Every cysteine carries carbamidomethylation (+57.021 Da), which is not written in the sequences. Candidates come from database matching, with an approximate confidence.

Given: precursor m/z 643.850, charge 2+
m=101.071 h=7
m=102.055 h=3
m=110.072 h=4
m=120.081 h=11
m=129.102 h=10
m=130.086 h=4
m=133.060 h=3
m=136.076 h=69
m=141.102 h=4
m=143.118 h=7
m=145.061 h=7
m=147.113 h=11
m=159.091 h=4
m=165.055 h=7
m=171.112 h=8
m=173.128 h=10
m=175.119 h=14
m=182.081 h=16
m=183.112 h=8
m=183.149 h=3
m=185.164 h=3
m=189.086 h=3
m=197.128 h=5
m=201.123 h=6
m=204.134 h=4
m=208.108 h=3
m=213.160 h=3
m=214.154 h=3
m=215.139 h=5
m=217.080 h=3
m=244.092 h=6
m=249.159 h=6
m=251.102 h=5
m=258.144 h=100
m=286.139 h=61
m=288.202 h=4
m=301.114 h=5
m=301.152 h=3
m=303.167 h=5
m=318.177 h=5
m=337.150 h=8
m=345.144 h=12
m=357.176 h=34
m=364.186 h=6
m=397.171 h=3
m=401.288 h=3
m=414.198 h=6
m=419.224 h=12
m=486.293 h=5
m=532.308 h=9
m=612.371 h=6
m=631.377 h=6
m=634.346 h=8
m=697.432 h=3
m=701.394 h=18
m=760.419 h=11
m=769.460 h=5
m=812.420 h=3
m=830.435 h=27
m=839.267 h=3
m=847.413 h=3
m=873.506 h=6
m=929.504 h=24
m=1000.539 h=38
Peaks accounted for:
147.113  y1
204.134  y2
318.177  y3
419.224  y4
532.308  y5
631.377  y6
760.419  y7
873.506  y8
171.112  b2
286.139  b3
414.198  b4
129.102  y1-H2O
130.086  y1-NH3
301.152  y3-NH3
397.171  b4-NH3
143.118  a2
258.144  a3
301.114  internal GDQ
357.176  internal DQL
101.071  Imm-Q
102.055  Imm-E
Interpretation: LGDQLEVITNGK (confidence 99%)
Molecular formula: C55H95N15O20; Intensity explained: 44%; Bond coverage: 10 of 11; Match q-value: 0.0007

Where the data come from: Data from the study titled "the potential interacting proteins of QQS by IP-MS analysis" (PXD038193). Taxon: Arabidopsis thaliana. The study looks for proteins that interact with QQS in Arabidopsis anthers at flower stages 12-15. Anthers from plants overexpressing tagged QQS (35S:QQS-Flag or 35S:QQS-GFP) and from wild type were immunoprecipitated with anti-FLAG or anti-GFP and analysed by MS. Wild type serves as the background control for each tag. Conditions of this sample: material: anthers; time: flower stage 12-15; genotype: QQS overexpression (35S:QQS-Flag); extract: anti-FLAG immunoprecipitation. Digestion protease: trypsin. Fragmentation: HCD; instrument: LTQ.